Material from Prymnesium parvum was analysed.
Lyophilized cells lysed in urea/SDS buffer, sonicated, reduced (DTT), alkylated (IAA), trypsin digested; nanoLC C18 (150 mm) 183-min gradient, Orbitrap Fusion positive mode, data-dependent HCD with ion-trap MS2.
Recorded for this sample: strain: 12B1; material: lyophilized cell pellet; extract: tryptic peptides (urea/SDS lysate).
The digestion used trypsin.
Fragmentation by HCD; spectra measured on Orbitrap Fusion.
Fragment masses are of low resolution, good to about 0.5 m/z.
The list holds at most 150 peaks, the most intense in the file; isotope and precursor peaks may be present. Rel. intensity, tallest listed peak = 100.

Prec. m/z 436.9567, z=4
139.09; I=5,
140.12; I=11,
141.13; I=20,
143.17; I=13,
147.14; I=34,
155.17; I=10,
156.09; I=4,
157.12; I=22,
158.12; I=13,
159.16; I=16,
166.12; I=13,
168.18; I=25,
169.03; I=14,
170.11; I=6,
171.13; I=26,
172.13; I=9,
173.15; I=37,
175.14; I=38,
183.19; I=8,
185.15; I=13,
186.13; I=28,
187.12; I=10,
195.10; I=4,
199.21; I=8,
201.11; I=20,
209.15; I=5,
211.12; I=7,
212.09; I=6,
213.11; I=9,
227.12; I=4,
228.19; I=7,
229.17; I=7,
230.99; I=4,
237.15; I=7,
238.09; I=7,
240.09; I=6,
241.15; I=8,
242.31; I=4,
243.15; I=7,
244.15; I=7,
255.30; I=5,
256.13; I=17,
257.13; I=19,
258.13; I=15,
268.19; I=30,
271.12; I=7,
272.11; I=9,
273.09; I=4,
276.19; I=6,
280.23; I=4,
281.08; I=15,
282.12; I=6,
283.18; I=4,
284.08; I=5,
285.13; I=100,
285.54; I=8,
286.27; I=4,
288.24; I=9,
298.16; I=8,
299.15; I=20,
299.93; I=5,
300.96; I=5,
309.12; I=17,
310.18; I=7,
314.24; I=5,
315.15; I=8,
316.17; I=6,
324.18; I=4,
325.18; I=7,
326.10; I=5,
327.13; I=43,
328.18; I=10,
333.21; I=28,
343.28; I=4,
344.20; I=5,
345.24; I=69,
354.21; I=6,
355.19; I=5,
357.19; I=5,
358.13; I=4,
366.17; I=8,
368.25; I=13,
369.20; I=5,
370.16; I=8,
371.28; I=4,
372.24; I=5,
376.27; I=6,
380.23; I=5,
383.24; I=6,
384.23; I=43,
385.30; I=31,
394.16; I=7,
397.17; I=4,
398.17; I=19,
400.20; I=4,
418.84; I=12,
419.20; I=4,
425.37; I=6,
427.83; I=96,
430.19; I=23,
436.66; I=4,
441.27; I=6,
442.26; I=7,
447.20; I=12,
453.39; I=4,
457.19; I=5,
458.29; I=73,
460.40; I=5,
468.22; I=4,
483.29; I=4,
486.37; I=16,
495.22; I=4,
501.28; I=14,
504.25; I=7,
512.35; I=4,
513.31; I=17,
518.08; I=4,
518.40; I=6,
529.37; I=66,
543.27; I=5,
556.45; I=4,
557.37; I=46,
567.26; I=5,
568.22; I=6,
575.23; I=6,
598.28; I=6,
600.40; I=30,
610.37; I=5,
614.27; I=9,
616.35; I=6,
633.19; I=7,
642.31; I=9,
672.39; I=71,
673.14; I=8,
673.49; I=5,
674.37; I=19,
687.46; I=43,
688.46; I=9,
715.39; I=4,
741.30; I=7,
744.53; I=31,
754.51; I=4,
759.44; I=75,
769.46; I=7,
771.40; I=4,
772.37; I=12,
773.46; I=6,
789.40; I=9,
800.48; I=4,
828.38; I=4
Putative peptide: FHVEEEGKGVDANGEK - 0.99
Formula: C74H113N21O28
Bonds covered: 10 of 15
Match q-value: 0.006
Protein's organism: Prymnesium parvum
Precursor neutral mass: 1743.798 Da
Stretches of unproven order: F1-H2, E6-G7, G9-A12
Explained peaks: b2²⁺ 143.17; y1 147.14; a2 or b4²⁺ 257.13; y2 276.19; b2 285.13; y3 333.21; b3 384.23; y4-NH3 430.19; y4 447.20; y5-NH3 501.28; b4 513.31; b11²⁺ or a5 614.27; b5 642.31; y8 789.40; b7 828.38